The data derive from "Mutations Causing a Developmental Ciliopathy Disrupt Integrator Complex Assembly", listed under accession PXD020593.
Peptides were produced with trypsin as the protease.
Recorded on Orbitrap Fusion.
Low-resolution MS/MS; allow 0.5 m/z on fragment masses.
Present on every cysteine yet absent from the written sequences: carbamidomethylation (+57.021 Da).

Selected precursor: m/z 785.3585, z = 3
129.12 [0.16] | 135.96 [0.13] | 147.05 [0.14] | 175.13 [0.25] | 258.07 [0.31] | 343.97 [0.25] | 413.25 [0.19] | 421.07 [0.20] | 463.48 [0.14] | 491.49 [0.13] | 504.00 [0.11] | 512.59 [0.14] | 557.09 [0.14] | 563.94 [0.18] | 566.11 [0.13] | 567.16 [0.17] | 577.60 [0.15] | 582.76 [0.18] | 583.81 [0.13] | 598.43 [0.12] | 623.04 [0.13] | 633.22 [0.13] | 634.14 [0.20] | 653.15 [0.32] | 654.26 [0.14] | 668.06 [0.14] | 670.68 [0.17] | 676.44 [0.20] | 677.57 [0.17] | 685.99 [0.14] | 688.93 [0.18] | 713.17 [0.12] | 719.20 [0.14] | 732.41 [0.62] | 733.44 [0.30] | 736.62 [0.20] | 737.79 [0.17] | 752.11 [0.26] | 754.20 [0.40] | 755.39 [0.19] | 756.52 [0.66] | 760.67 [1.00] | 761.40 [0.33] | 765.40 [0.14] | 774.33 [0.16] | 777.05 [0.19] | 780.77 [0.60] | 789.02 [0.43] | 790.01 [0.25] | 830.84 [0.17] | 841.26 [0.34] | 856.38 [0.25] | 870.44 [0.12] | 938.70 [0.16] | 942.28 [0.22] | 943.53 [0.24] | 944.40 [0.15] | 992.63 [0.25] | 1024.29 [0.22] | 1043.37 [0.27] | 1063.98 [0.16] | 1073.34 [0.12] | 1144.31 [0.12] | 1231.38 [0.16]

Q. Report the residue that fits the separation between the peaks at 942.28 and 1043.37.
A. Observed difference: 101.09. Matching residue: threonine (T). Residue mass: 101.05.

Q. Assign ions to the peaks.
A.
  147.05 y1 +K
  566.11 y6
  653.15 y7 +S
  754.20 y8 +T
  841.26 y9 +S
  942.28 y10 +T
  1043.37 y11 +T
  1144.31 y12 +T
  1231.38 y13 +S
  567.16 b5
  668.06 b6 +T
  1024.29 b9 +NQN
  258.07 b3-H2O
  421.07 b4-H2O or y9 2+
  135.96 Imm-Y
  654.26 y7 isotope
  755.39 y8 isotope

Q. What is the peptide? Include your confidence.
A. SSTYQTNQNVSTTTSTSTSSSGK 99%

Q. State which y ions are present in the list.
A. y1, y6, y7, y8, y9, y10, y11, y12 and y13.